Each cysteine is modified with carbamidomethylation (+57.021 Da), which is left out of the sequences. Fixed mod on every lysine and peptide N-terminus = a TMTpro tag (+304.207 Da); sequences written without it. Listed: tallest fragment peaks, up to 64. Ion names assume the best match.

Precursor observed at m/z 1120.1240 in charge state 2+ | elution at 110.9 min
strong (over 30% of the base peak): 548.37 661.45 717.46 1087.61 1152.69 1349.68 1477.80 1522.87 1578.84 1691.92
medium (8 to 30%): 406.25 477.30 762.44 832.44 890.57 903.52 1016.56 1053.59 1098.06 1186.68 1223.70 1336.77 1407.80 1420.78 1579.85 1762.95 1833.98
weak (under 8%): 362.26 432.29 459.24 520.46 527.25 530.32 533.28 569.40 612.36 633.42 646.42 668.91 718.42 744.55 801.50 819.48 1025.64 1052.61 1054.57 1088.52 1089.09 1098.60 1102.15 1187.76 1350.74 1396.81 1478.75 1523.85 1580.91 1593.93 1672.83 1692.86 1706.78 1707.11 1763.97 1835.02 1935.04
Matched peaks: 432.29 = y3+, 533.28 = y4+, 646.42 = y5+, 717.46 = y6+, 832.44 = y7+, 903.52 = y8+, 1016.56 = y9+, 1087.61 = y10+, 1186.68 = y11+, 1349.68 = y12+, 1420.78 = y13+, 1477.80 = y14+, 1578.84 = y15+, 1691.92 = y16+, 1762.95 = y17+, 1833.98 = y18+, 406.25 = b1+, 477.30 = b2+, 548.37 = b3+, 661.45 = b4+, 762.44 = b5+, 819.48 = b6+, 890.57 = b7+, 1053.59 = b8+, 1152.69 = b9+, 1223.70 = b10+, 1336.77 = b11+, 1407.80 = b12+, 1522.87 = b13+, 1593.93 = b14+, 1707.11 = b15+, 459.24 = b2-H2O+, 530.32 = b3-H2O+, 744.55 = b5-H2O+, 801.50 = b6-H2O+, 520.46 = a3+, 633.42 = a4+, 1025.64 = a8+, 718.42 = y6+ isotope, 1054.57 = b8+ isotope, 1088.52 = y10+ isotope, 1187.76 = y11+ isotope, 1350.74 = y12+ isotope, 1478.75 = y14+ isotope, 1523.85 = b13+ isotope, 1579.85 = y15+ isotope, 1692.86 = y16+ isotope, 1763.97 = y17+ isotope, 1835.02 = y18+ isotope
Candidate: TAAITGAYVALADAITWAR [99%]
Chemical formula: C96[13C]7H164N24[15N]2O29; Calculated mass: 2238.2333 Da; Mass error: +0.1 ppm; Bonds covered: 16 of 18; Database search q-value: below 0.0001; Source protein: Ribonuclease PH (rph, A0A291Q8N0); Location: 131-149; Species: Streptomyces formicae; Observed mass: 2238.233 Da; Order not fixed by the main ion series: W17-R19

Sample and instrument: Organism of origin: Streptomyces formicae. Sample conditions: material: whole-cell biomass; medium: SFM agar; time: 5 days growth. The proteins were cleaved with trypsin. Acquired on Orbitrap Eclipse with CID. The fragment scans are low resolution (about ±0.5 m/z).